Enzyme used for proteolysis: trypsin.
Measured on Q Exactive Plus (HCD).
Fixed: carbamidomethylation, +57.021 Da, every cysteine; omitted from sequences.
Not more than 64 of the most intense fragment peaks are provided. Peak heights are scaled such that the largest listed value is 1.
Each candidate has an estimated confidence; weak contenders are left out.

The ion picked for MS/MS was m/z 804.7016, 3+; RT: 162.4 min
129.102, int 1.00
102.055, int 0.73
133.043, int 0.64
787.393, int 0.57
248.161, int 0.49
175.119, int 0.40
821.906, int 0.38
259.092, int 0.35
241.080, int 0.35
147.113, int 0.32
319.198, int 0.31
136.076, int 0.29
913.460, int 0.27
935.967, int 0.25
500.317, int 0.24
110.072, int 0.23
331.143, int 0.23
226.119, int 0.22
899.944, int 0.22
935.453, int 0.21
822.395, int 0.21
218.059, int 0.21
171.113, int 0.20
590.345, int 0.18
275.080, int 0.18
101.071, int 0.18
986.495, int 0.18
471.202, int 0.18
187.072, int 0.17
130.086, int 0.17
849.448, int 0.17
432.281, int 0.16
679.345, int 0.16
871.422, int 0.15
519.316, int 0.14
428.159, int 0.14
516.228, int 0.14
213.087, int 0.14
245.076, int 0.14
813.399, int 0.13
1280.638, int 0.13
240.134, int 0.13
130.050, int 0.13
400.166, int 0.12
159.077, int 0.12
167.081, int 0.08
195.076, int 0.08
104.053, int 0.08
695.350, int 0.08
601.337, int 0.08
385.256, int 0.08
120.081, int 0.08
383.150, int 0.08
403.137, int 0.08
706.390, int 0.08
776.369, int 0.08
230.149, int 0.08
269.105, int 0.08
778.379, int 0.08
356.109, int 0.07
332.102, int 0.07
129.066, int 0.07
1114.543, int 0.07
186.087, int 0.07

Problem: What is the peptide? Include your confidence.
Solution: LGCNAGVS[Phospho]PSFQQHCVASLATK
Estimated probability: 95%

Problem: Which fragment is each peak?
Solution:
101.071 Imm-Q
110.072 Imm-H
120.081 Imm-F
129.102 y1-18
130.086 y1-17
133.043 Imm-C(cam)
147.113 y1
171.113 b2
230.149 y2-18
248.161 y2
319.198 y3
331.143 b3
332.102 internal GCN
403.137 internal GCNA
428.159 b4-17
432.281 y4
516.228 b5
519.316 y5
590.345 y6
695.350 y12^2
787.393 y14^2
821.906 y15-98^2
849.448 y8
899.944 y17-98^2

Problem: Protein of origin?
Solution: Inositol-tetrakisphosphate 1-kinase (ITPK1, Q13572), residues 389 to 410.

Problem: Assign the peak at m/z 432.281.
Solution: Ion: y4. m/z: 432.281. Corresponds to the last 4 residues (LATK), charge 1+.

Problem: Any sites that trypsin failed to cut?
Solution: None.